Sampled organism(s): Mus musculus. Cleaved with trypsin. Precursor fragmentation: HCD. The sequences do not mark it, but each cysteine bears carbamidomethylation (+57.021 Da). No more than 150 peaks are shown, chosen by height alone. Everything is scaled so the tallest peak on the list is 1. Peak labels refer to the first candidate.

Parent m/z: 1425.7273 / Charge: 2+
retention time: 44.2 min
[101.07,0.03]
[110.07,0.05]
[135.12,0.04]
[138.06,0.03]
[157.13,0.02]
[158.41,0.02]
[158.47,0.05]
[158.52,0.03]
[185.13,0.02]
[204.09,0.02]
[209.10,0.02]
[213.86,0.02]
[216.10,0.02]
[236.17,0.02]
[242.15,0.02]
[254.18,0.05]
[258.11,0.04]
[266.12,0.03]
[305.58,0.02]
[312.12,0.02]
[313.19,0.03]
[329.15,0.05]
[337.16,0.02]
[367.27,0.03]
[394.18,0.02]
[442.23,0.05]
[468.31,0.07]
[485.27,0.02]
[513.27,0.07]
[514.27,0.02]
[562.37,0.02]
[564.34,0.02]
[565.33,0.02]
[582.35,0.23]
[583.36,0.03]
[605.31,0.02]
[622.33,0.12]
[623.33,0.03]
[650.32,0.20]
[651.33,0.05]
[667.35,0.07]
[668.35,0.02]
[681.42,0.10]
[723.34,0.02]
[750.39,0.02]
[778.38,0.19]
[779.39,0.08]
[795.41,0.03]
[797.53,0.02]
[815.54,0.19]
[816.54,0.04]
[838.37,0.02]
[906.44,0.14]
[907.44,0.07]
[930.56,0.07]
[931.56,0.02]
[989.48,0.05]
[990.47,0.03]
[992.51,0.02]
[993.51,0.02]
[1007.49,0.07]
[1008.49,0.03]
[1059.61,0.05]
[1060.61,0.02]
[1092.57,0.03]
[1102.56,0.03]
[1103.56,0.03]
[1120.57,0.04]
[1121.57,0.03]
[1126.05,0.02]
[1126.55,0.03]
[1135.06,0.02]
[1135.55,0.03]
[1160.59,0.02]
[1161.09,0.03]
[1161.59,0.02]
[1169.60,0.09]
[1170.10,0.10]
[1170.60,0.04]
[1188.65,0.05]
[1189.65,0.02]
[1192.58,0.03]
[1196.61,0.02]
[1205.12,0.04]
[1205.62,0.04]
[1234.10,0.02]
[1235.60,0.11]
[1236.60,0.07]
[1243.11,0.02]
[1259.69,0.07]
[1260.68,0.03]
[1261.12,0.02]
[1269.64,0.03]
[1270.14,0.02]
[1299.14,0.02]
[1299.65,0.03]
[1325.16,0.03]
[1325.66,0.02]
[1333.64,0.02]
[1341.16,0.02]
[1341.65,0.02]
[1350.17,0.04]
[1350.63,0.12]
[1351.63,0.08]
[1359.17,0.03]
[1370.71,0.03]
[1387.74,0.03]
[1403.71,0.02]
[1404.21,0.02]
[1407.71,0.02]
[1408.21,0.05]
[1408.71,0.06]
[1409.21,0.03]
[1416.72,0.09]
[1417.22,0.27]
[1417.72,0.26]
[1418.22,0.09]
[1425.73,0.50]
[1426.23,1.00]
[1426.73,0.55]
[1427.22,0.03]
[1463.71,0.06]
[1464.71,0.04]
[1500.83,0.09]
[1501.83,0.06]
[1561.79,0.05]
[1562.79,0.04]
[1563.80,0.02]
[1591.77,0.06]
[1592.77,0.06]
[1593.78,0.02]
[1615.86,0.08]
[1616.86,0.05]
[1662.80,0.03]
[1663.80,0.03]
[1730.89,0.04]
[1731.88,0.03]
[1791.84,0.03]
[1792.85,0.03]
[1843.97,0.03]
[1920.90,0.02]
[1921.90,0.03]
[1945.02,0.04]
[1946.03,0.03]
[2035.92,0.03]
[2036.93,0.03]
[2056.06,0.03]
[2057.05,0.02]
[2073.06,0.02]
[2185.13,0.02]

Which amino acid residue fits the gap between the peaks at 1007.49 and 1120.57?
A residue mass of 113.08, that of leucine or isoleucine (L/I), matches the observed gap of 113.08.

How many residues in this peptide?
Length: 25 residues.

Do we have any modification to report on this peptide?
Reportable modification: yes; a heavy SILAC label on K19 and a heavy SILAC label on K25.

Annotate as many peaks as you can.
p^2 iso1 at 1426.23 | p^2 iso2 at 1426.73 | p^2 at 1425.73 | p-17^2 at 1417.22 | p-17^2 iso1 at 1417.72 | y5 at 582.35 | b6 at 650.32 | y7 at 815.54 | b7 at 778.38 | b8 at 906.44 | b12 at 1350.63 | a6 at 622.33 | b11 at 1235.60 | y6 at 681.42 | y20^2 iso1 at 1170.10 | p-18^2 at 1416.72 | y20^2 at 1169.60 | y13 at 1500.83 | p-17^2 iso2 at 1418.22 | b7 iso1 at 779.39 | y14 at 1615.86 | b12 iso1 at 1351.63 | y11 at 1259.69 | y8 at 930.56 | y4 at 468.31 | b9 at 1007.49 | b5 at 513.27 | b11 iso1 at 1236.60 | b8 iso1 at 907.44 | b14 at 1591.77 | b14 iso1 at 1592.77 | y13 iso1 at 1501.83 | b13 at 1463.71 | y2 at 254.18 | b4 at 442.23 | b6 iso1 at 651.33 | internal QEA at 329.15 | immonium H at 110.07 | y10 at 1188.65 | y9 at 1059.61 | y14 iso1 at 1616.86 | b9-18 at 989.48 | y21^2 iso1 at 1205.62 | b10 at 1120.57 | b13 iso1 at 1464.71 | y7 iso1 at 816.54 | y21^2 at 1205.12 | y1-18 at 135.12 | y15 at 1730.89 | internal QE at 258.11 | y20^2 iso2 at 1170.60 | y17 at 1945.02 | y5 iso1 at 583.36 | b10-18 at 1102.56 | b23^2 iso1 at 1299.65 | y23-17^2 at 1325.16 | b3 at 313.19 | internal HQ at 266.12 | y11 iso1 at 1260.68 | y3 at 367.27 | y12 at 1387.74 | b10 iso1 at 1121.57 | b15 at 1662.80 | b18 iso1 at 2036.93 | p^2 iso3 at 1427.22 | b16 iso1 at 1792.85 | b9 iso1 at 1008.49 | y22^2 at 1269.64 | b18 at 2035.92 | b9-18 iso1 at 990.47 | immonium Q at 101.07 | b20^2 iso1 at 1135.55 | y17 iso1 at 1946.03 | b17 iso1 at 1921.90 | y16 at 1843.97 | y18-17 at 2056.06 | b20-18^2 iso1 at 1126.55 | y15 iso1 at 1731.88 | y20-18^2 iso1 at 1161.09 | a6 iso1 at 623.33 | a10 at 1092.57 | b15 iso1 at 1663.80 | y12-17 at 1370.71 | b16 at 1791.84 | y21-17^2 at 1196.61 | y8 iso1 at 931.56 | y22^2 iso1 at 1270.14 | y22-17^2 at 1261.12 | a5 at 485.27 | b24-17^2 iso1 at 1341.65 | b2 at 185.13 | b23^2 at 1299.14 | y23-17^2 iso1 at 1325.66 | y20-18^2 iso2 at 1161.59 | y20-18^2 at 1160.59 | a2 at 157.13 | internal AH at 209.10 | y5-18 at 564.34 | b20^2 at 1135.06 | y9 iso1 at 1060.61 | b5 iso1 at 514.27 | y10 iso1 at 1189.65 | b14 iso2 at 1593.78 | internal LQ at 242.15 | y5-17 at 565.33 | b17 at 1920.90 | internal AHQ at 337.16 | b24-17^2 at 1341.16 | a7 at 750.39 | y2-18 at 236.17 | b20-18^2 at 1126.05 | y18 at 2073.06 | y7-18 at 797.53 | internal HQQ at 394.18 | internal NT at 216.10 | y18-17 iso1 at 2057.05

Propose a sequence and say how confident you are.
ALQEAHQQTLDDLQAEEDK(+6.02)VNTLTK(+6.02)
Match confidence: very high
Lower-ranked matches: nothing close

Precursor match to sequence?
That is an error of -1.6 ppm, since the calculated m/z is 1425.7296.